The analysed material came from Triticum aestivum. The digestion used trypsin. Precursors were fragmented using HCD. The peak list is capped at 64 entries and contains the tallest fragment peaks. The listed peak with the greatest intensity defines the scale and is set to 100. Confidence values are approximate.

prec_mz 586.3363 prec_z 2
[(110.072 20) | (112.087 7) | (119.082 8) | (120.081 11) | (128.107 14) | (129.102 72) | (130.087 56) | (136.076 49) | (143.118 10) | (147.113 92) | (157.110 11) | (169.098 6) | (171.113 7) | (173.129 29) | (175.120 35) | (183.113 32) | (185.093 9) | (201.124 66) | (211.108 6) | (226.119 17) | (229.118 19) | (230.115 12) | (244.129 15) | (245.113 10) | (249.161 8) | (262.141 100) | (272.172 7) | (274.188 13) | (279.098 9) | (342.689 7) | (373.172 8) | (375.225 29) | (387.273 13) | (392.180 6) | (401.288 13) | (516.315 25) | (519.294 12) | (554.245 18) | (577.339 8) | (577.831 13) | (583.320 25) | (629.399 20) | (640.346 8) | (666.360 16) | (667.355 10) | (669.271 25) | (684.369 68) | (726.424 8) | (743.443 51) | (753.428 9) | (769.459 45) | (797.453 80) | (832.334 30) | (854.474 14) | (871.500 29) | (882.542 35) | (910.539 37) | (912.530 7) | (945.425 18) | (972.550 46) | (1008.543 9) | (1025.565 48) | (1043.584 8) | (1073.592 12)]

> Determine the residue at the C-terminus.
Lysine, K.

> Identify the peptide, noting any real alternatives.
1. RPSIETILDK (confident)

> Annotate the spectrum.
112.087 [imm. R-NH3] | 129.102 [y1-H2O] | 130.087 [y1-NH3] | 147.113 [y1] | 244.129 [y2-H2O] | 245.113 [y2-NH3] | 262.141 [y2] | 342.689 [b6^2] | 375.225 [y3] | 577.339 [precursor-H2O^2] | 577.831 [precursor-NH3^2] | 583.320 [b5] | 666.360 [b6-H2O] | 684.369 [b6] | 769.459 [a7] | 797.453 [b7] | 882.542 [a8] | 910.539 [b8] | 1008.543 [b9-NH3] | 1025.565 [b9]
Probably mixed in: EVLYDYEDK [z=2] - 229.118 [b2] | 554.245 [y4] | 669.271 [y5] | 832.334 [y6] | 945.425 [y7]